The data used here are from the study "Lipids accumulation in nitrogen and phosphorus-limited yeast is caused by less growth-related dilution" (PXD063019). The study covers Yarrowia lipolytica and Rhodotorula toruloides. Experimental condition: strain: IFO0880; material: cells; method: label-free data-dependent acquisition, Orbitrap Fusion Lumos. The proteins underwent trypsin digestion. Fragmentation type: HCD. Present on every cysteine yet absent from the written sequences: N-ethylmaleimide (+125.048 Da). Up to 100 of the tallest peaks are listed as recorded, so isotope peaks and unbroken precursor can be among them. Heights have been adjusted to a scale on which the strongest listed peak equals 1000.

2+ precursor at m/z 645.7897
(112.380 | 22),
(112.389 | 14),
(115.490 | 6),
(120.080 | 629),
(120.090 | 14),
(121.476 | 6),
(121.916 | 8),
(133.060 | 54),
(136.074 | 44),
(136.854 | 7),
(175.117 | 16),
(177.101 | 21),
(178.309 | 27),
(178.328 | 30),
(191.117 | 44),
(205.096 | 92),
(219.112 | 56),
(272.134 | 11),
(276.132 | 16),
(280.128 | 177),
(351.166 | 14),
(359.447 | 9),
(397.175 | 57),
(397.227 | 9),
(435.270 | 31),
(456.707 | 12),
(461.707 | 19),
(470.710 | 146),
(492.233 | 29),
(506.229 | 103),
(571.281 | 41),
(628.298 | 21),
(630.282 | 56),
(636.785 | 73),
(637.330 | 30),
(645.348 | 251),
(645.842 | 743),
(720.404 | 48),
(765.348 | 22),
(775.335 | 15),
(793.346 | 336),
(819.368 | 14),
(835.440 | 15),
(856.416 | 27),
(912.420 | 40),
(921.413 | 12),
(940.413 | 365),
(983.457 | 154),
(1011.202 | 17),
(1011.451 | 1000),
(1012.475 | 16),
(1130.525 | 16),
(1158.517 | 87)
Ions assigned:
mz,ion
120.080,immonium F
133.060,y2
136.074,immonium Y
177.101,int FG-CO
191.117,int FA-CO
205.096,int FG
219.112,int FA
276.132,int AFG
280.128,y3
351.166,y4
397.175,b7^2
461.707,b8-H2O^2
470.710,b8^2
506.229,b9^2
630.282,b6
636.785,precursor-H2O^2
765.348,a7
775.335,b7-H2O
793.346,b7
819.368,y8
912.420,a8
940.413,b8
983.457,a9
1011.451,b9
1130.525,a10
1158.517,b10
Suggested sequence: RGEETGYFAFGG
Assignment confidence: high
Not ruled out: none close
Mods: none
Chemical formula: C58H79N15O19
Monoisotopic mass: 1289.5677 Da
Error: -2.2 ppm
Explained intensity: 71%
Cleavages seen: 6 of 11
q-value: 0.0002
Neutral mass: 1289.565 Da
Peptide ends: one end was not made by the enzyme